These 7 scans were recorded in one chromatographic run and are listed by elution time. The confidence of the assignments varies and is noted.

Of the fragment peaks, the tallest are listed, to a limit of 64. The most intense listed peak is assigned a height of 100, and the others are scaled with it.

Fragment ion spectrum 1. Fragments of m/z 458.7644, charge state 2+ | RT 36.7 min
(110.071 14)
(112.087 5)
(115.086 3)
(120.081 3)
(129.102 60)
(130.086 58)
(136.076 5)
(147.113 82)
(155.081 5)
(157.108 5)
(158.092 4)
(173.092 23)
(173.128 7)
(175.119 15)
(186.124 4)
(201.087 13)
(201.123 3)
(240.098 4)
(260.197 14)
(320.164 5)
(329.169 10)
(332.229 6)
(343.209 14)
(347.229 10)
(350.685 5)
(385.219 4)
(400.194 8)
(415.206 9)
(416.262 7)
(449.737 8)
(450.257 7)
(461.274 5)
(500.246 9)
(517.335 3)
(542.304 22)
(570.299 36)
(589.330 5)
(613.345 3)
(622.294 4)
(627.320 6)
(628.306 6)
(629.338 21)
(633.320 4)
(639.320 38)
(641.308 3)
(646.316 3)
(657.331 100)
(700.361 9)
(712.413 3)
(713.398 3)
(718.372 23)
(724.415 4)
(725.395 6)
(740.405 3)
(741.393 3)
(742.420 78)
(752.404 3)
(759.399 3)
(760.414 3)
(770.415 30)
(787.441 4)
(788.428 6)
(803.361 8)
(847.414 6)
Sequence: RNEKEIK (65%)
Peak identities: 112.087 Imm-R-NH3, 129.102 y1-H2O, 130.086 y1-NH3, 147.113 y1, 260.197 y2, 320.164 b5-H2O^2+, 329.169 b5^2+, 400.194 b3, 517.335 y4, 629.338 a5, 639.320 b5-H2O, 657.331 b5, 742.420 a6, 752.404 b6-H2O, 760.414 y6, 770.415 b6

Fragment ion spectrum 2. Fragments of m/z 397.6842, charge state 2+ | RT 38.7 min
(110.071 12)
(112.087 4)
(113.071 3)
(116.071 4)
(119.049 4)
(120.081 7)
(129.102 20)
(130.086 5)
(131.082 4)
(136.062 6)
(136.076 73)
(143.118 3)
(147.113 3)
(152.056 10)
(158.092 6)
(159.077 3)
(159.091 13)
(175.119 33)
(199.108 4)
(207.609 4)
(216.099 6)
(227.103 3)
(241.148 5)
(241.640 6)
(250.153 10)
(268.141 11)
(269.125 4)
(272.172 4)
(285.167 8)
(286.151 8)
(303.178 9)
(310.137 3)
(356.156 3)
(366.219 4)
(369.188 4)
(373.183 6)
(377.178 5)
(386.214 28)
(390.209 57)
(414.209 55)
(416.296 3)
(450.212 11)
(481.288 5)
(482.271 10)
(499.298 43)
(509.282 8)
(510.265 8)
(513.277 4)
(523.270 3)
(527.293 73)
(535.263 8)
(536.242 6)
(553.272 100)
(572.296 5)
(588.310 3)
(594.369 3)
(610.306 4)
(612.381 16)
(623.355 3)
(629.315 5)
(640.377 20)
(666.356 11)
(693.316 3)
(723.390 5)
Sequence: TGWGM[+15.9949]AR (75%) / TGWM[+15.9949]GAR (10%)
The peaks leave doubt about the order of one residue pair.
Peak identities (first sequence): 112.087 Imm-R-NH3, 131.082 a2, 158.092 y1-NH3, 159.077 b2, 159.091 Imm-W, 175.119 y1, 310.137 y5-NH3^2+, 386.214 y4-CH4SO, 450.212 y4, 572.296 y5-CH4SO, 629.315 y6-CH4SO, 693.316 y6
Looks chimeric with: QREIIYSQR (3+), giving 285.167 b2, 303.178 y2, 390.209 y3, 414.209 b3, 527.293 b4, 553.272 y4, 640.377 b5, 666.356 y5

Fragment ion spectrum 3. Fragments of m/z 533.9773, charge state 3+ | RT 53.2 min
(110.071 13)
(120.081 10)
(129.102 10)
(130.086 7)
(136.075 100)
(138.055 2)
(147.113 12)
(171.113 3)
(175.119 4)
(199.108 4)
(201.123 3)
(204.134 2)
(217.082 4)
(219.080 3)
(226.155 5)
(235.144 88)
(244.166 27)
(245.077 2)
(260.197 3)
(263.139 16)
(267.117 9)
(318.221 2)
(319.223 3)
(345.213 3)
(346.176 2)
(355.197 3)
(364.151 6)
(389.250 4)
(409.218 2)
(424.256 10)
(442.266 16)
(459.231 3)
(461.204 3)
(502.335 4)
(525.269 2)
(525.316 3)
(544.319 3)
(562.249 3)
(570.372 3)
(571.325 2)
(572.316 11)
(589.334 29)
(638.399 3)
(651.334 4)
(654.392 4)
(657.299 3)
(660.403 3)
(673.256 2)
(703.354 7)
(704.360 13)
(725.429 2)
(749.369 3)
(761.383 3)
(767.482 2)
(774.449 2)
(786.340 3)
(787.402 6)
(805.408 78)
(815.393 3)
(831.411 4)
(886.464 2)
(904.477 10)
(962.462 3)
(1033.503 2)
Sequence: GIRPTLSTNGTLITR (90%)
Matched intensity: 5%
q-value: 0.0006
Order not fixed by the main ion series: G1-I2, R3-T5, G10-T11, I13-T14
Peak identities: 171.113 b2, 175.119 y1, 389.250 y3, 502.335 y4, 525.316 b5, 638.399 b6, 660.403 y6, 725.429 b7, 774.449 y7
Looks chimeric with: YVTDFPTPK (2+), giving 147.113 y1, 244.166 y2, 263.139 b2, 345.213 y3, 442.266 y4, 589.334 y5, 704.360 y6, 805.408 y7, 904.477 y8

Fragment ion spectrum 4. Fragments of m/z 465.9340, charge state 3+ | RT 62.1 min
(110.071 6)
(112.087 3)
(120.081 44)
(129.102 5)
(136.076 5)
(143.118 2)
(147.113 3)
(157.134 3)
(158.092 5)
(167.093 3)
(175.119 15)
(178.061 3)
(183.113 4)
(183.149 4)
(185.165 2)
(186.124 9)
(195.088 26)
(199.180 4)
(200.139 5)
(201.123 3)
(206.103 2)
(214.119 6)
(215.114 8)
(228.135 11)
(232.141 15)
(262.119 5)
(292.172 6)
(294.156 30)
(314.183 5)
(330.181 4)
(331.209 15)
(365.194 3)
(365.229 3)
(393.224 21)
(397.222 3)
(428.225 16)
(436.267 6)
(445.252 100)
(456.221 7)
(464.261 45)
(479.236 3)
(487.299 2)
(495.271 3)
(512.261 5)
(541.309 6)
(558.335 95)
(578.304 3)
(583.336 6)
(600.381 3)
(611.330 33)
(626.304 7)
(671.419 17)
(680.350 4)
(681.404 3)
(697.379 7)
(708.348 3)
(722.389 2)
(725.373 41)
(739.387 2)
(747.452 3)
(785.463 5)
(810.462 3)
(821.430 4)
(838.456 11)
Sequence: GHVVAFNILNVGR (99%)
Matched intensity: 86%
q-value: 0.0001
Order not fixed by the main ion series: G1-H2
Peak identities: 110.071 Imm-H, 112.087 Imm-R-NH3, 120.081 Imm-F, 158.092 y1-NH3, 167.093 a2, 175.119 y1, 186.124 int. NV-CO, 195.088 b2, 200.139 int. NI-CO, 214.119 int. NV, 215.114 y2-NH3, 228.135 int. NI, 232.141 y2, 262.119 int. FN, 294.156 b3, 314.183 y3-NH3, 331.209 y3, 365.229 a4, 393.224 b4, 428.225 y4-NH3, 436.267 a5, 445.252 y4, 464.261 b5, 541.309 y5-NH3, 558.335 y5, 583.336 a6, 611.330 b6, 671.419 y6, 697.379 a7, 708.348 b7-NH3, 725.373 b7, 785.463 y7, 810.462 a8, 821.430 b8-NH3, 838.456 b8

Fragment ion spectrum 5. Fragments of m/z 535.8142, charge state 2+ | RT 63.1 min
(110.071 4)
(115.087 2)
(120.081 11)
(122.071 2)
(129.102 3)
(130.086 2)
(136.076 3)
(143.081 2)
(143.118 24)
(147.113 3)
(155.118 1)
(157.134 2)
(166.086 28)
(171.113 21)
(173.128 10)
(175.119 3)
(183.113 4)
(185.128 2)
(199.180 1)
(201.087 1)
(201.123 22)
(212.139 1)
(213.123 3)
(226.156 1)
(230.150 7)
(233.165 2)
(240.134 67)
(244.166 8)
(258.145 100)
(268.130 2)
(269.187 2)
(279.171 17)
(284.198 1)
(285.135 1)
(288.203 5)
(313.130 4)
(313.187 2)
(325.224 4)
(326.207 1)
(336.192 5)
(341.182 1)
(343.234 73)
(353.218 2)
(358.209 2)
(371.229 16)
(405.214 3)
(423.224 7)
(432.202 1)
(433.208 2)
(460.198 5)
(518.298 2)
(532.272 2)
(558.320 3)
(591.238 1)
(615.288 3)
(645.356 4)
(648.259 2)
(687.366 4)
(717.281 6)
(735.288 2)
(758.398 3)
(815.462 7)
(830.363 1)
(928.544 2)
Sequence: AALGLIEDIR (90%)
Matched intensity: 5%
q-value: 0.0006
Order not fixed by the main ion series: E7-D8
Peak identities: 115.087 a2, 143.081 b2, 175.119 y1, 288.203 y2, 313.187 b4, 532.272 y4, 645.356 y5, 815.462 y7, 928.544 y8

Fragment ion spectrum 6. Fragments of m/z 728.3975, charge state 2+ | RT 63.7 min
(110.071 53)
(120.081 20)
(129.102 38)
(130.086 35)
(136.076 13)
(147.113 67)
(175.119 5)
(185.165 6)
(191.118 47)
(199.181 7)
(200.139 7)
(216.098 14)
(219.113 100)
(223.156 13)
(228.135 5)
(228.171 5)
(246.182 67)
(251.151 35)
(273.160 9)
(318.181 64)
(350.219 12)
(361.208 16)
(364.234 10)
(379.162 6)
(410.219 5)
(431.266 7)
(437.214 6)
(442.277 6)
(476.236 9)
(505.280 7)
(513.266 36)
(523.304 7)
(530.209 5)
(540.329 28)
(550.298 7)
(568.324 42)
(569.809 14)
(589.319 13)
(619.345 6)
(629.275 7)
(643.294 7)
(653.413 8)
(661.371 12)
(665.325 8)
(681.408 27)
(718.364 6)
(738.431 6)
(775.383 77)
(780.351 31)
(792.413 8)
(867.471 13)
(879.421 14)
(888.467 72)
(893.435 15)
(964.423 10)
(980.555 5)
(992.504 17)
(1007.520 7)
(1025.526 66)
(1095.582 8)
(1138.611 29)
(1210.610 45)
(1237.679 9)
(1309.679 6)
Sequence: AFVLHLGELDDVK (99%)
Matched intensity: 83%
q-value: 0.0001
Order not fixed by the main ion series: A1-F2
Peak identities: 110.071 Imm-H, 120.081 Imm-F, 129.102 y1-H2O, 130.086 y1-NH3, 147.113 y1, 191.118 a2, 219.113 b2, 223.156 int. LH-CO, 228.171 y2-H2O, 246.182 y2, 251.151 int. LH, 318.181 b3, 350.219 int. VLH, 361.208 y3, 364.234 int. LHL, 431.266 b4, 437.214 int. HLGE, 476.236 y4, 513.266 y9^2+, 540.329 a5, 568.324 b5, 569.809 y10^2+, 589.319 y5, 619.345 y11^2+, 653.413 a6, 681.408 b6, 718.364 y6, 738.431 b7, 775.383 y7, 867.471 b8, 888.467 y8, 980.555 b9, 1007.520 y9-H2O, 1025.526 y9, 1095.582 b10, 1138.611 y10, 1210.610 b11, 1237.679 y11, 1309.679 b12

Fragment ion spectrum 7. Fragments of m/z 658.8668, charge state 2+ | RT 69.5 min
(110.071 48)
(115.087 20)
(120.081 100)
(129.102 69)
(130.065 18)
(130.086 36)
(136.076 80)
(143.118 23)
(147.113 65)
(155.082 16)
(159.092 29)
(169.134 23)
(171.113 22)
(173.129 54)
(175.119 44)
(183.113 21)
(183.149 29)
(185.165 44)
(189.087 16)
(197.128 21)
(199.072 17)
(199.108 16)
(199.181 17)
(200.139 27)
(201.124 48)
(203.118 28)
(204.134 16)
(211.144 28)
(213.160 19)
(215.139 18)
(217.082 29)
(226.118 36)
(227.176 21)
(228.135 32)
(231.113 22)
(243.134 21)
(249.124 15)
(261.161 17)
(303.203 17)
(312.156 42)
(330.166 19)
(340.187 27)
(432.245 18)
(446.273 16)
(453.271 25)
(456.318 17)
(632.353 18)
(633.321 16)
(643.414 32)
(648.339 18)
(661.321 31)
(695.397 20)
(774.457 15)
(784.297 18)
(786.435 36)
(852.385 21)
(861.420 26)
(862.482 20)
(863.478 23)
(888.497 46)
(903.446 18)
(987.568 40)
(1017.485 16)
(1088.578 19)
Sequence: DTIVNMGGLLGVK (99%)
Matched intensity: 26%
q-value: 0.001
Order not fixed by the main ion series: D1-T2, G7-L10, G11-V12
Peak identities: 129.102 y1-H2O, 130.086 y1-NH3, 147.113 y1, 189.087 a2, 199.072 b2-H2O, 217.082 b2, 228.135 int. GGL, 303.203 y3, 312.156 b3-H2O, 330.166 b3, 643.414 y7, 774.457 y8, 888.497 y9, 987.568 y10

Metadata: Proteolysis was carried out with trypsin. The mass spectrometer used was Orbitrap Exploris 480, with HCD as the fragmentation method.